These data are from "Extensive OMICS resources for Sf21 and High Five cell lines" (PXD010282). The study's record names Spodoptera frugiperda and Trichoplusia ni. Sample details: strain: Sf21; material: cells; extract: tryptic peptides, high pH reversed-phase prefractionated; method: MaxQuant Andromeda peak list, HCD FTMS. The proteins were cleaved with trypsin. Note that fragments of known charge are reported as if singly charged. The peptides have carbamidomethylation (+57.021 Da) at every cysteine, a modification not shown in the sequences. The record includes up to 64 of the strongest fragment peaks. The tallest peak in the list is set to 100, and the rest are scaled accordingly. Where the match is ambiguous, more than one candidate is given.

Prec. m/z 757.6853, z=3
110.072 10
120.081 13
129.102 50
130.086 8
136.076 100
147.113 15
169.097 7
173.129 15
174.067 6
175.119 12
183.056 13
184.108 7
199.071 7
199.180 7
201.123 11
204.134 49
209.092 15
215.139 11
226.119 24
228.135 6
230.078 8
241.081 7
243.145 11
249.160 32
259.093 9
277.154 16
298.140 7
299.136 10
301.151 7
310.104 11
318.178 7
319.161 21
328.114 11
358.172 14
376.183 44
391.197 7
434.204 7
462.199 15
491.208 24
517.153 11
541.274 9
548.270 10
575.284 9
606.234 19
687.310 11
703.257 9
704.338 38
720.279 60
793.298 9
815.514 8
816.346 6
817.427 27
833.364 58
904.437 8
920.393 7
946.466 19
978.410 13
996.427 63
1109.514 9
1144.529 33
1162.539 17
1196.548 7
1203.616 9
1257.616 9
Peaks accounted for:
129.102	y1-H2O
130.086	y1-NH3
136.076	immonium Y
147.113	y1
173.129	int SI-CO
201.123	int SI
204.134	y2
226.119	b2-NH3
228.135	int LN
230.078	int ND
241.081	int EE-H2O
243.145	b2
249.160	int YL-CO
259.093	int EE
277.154	int YL
299.136	int PSN
301.151	y3-H2O
319.161	y3
358.172	y4-H2O
376.183	y4
391.197	int NYL
462.199	int PSNY
491.208	y5
541.274	b5
575.284	int PSNYL
606.234	y6
687.310	b6-NH3
703.257	y7-NH3
704.338	b6
720.279	y7
816.346	y8-NH3
817.427	b7
833.364	y8
946.466	b8
978.410	y9-H2O
996.427	y9
1109.514	y10
1144.529	b10-H2O
1162.539	b10
1196.548	y11
1257.616	b11-H2O
Top candidate: NKPSNYLEESIYLNDDGN[Deamidated]GK
How sure: 0.98
Modified residues: deamidation on N18
Chemical formula: C97H147N25O38
Theoretical neutral mass: 2270.0339 Da
Precursor error: +0.1 ppm
Matched intensity: 81%
Backbone bonds with an ion: 16 of 19
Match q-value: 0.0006